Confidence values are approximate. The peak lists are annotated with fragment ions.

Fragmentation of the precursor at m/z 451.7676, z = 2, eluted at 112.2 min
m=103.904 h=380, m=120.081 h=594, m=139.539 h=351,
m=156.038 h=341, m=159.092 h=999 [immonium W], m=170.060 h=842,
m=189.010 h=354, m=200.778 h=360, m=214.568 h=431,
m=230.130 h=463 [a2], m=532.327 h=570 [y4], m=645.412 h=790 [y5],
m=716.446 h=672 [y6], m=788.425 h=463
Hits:
1) WAILLMR (confident)
PTMs: none
Theoretical neutral mass: 901.5208 Da
Matched intensity: 46%
Backbone bonds with an ion: 3 of 6
Protein: Transcriptional regulator, HxlR-type (Rmet_3217, Q1LID7)
Species: Cupriavidus metallidurans
Measured neutral mass: 901.521 Da

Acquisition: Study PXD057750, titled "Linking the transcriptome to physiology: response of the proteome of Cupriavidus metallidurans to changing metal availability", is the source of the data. Organism: Cupriavidus metallidurans CH34. Proteins were proteolysed with trypsin. The instrument in this experiment was Orbitrap Exploris 480; ions were fragmented by HCD.